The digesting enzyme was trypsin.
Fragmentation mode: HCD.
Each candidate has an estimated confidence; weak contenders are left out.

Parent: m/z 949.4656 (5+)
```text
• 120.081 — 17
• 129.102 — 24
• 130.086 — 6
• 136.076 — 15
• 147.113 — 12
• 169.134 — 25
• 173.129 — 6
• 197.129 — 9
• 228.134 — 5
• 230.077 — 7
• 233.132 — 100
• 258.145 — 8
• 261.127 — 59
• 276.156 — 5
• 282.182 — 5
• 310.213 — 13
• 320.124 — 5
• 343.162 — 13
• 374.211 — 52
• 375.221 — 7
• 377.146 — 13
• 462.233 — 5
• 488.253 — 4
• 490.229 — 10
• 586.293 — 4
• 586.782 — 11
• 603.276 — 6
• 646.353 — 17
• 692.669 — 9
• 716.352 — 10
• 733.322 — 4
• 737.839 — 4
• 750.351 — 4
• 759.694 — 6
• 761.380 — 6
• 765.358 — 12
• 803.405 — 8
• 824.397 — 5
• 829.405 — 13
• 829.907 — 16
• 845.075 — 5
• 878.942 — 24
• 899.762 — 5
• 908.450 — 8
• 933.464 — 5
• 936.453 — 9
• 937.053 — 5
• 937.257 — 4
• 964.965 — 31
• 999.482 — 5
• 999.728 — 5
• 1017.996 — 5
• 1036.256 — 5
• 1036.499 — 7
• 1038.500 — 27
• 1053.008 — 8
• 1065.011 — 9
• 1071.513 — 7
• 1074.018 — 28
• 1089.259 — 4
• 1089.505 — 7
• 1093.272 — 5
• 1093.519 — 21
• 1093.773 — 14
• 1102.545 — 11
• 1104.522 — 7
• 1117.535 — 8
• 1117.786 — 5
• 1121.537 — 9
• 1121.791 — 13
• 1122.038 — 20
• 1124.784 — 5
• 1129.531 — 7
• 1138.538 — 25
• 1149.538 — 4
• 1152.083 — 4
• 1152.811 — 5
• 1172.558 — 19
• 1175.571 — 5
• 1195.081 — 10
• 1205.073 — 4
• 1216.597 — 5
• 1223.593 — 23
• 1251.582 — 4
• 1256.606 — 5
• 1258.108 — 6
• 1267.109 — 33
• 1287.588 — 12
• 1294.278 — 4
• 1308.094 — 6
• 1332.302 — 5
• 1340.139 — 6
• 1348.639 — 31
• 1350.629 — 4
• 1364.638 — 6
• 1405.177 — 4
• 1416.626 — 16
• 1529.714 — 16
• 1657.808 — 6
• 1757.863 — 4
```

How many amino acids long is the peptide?
A total of 40 residues.

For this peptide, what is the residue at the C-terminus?
Lysine (K)

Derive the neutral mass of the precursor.
First m/z − 1.00728, then × 5: 4742.292 Da.

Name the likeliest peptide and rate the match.
1. M(+15.99)LLNDFLNDQNRDKNSIYSGLEAFGDVKLEDTYFDRDVEK, highly likely

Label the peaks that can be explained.
- y1+, 147.113
- y2+, 276.156
- y3+, 375.221
- y5+, 646.353
- y6+, 761.380
- y7+, 908.450
- y8+, 1071.513
- y9+, 1172.558
- y9++, 586.782
- y10+, 1287.588
- y11+, 1416.626
- y12+, 1529.714
- y12++, 765.358
- y13+, 1657.808
- y13++, 829.405
- y14++, 878.942
- y14+++, 586.293
- y15++, 936.453
- y16++, 964.965
- y17++, 1038.500
- y17+++, 692.669
- y18++, 1074.018
- y18+++, 716.352
- y19++, 1138.538
- y20++, 1195.081
- y21++, 1223.593
- y22++, 1267.109
- y22+++, 845.075
- y23++, 1348.639
- y24++, 1405.177
- y33+++, 1294.278
- b2+, 261.127
- b3+, 374.211
- b4+, 488.253
- b5+, 603.276
- b6+, 750.351
- b19++, 1149.538
- y1-H2O+, 129.102
- y1-NH3+, 130.086
- y2-H2O+, 258.145
- y18-H2O++, 1065.011
- y19-H2O++, 1129.531
- y22-H2O++, 1258.108
- y23-NH3++, 1340.139
- b2-CH4SO+, 197.129
- b3-CH4SO+, 310.213
- b6-NH3+, 733.322
- a2+, 233.132
- internal LN, 228.134
- internal ND, 230.077
- internal FGD, 320.124
- internal LND, 343.162
- internal NDF, 377.146
- internal LNDF, 490.229
- imm. F, 120.081
- imm. Y, 136.076
- y13++ 13C, 829.907

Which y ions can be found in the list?
y1, y2, y3, y5, y6, y7, y8, y9, y10, y11, y12, y13, y14, y15, y16, y17, y18, y19, y20, y21, y22, y23, y24 and y33.

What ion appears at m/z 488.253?
Assignment for m/z 488.253: b4+, i.e. the first 4 residues (MLLN), charge 1+.